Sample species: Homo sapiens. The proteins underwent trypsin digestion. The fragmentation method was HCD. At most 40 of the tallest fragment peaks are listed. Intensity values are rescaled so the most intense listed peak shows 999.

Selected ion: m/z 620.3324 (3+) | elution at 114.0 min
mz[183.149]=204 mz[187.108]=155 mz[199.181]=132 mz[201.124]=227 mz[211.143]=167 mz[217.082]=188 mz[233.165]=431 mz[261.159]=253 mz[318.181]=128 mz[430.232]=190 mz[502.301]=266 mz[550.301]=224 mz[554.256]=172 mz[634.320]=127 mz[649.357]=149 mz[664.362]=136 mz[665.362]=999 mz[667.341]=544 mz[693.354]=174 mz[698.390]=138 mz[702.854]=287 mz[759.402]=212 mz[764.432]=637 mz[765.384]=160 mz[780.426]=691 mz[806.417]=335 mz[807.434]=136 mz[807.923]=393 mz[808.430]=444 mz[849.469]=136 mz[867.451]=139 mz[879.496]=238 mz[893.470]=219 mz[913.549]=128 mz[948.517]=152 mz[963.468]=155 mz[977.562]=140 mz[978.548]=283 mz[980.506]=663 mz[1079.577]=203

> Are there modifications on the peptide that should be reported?
Yes. Reportable: deamidation on N5.

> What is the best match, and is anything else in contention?
TLSHN(+0.98)LLVSEVYNQLK
How sure: confident, 99%

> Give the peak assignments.
665.362 (y5) | 780.426 (b7) | 980.506 (y8) | 764.432 (y6) | 667.341 (b6) | 502.301 (y4) | 879.496 (b8) | 201.124 (internal LS) | 893.470 (y7) | 1079.577 (y9) | 217.082 (internal SE) | 554.256 (b5) | 187.108 (internal VS) | 963.468 (y8-NH3) | 948.517 (b9-H2O)

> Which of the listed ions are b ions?
b5, b6, b7 and b8.

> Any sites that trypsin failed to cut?
Missed sites: 0.

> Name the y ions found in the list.
y4, y5, y6, y7, y8 and y9.

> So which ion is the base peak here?
The ion at m/z 665.362 is y5, corresponding to the last 5 residues (YNQLK), charge 1+.